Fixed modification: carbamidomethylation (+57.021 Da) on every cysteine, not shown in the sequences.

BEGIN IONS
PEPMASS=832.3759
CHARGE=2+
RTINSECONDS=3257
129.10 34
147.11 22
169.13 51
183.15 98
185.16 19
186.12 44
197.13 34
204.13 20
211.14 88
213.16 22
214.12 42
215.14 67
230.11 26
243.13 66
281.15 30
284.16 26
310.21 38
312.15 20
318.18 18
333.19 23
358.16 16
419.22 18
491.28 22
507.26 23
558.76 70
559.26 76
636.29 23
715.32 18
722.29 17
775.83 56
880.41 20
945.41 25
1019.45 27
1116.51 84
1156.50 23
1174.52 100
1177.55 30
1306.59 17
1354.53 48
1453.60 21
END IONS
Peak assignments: a(2) = 183.15; b(2) = 211.14; y(14)²⁺ = 775.83; y(12) = 1354.53; y(2)-H2O = 186.12; b(3) = 310.21; y(1)-H2O = 129.10; y(1) = 147.11; y(13) = 1453.60; y(8) = 880.41; int PVD = 312.15; y(2) = 204.13; y(3) = 318.18; y(4) = 419.22
Peptide: IPVDDEDGQEFTNGK, firm
Chemical formula: C70H106N18O29
Theoretical neutral mass: 1662.7373 Da
Cleavages seen: 8 of 14
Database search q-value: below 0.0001
Protein match: Non-muscle caldesmon-like (lsp1a, A0A671U8L8)
Location: 546-560
Residues the ladder does not order: D4-D7, G8-F11

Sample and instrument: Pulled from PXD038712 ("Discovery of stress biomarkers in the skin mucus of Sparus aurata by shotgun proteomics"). The sample was prepared from Sparus aurata. Recorded for this sample: material: skin mucus; treatment: hypoxia. Peptides were generated by digestion with trypsin. Instrument | Q Exactive.